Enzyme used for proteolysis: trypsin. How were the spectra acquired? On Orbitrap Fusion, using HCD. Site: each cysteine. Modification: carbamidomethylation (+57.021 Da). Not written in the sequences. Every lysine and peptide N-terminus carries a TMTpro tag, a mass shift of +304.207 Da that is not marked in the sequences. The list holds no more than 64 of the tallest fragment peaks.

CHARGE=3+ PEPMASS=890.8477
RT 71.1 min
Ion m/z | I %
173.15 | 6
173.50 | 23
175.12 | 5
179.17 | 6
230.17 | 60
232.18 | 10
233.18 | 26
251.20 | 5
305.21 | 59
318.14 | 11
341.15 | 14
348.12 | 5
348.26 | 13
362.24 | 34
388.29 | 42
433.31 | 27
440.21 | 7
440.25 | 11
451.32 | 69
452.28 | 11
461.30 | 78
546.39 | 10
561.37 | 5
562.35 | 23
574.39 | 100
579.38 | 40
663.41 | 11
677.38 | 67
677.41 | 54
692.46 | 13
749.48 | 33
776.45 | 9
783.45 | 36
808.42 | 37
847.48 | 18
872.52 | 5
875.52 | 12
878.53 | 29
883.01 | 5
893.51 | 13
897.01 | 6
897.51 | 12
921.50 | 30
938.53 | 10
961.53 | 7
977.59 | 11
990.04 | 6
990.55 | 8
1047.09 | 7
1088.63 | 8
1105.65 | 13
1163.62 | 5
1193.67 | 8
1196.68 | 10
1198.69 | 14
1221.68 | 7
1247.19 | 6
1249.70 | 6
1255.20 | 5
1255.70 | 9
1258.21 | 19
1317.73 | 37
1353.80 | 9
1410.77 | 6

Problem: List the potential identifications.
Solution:
1) GVTDMIKPDQVEGIQK, probability 99%

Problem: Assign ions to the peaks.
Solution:
451.32 y1
579.38 y2
692.46 y3
749.48 y4
878.53 y5
977.59 y6
1105.65 y7
1317.73 y9
875.52 y10 2+
362.24 b1
461.30 b2
562.35 b3
677.38 b4
808.42 b5
921.50 b6
1353.80 b7
677.41 b7 2+
783.45 b9 2+
847.48 b10 2+
897.01 b11 2+
961.53 b12 2+
990.04 b13 2+
561.37 y2-H2O
1088.63 y7-NH3
433.31 a2
893.51 a6
341.15 int(PDQ)
348.12 int(TDM)
440.21 int(PDQV)
546.39 int(IK)
305.21 whole tag
897.51 b11 2+ M+1
990.55 b13 2+ M+1

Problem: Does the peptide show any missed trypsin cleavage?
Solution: Count: 0.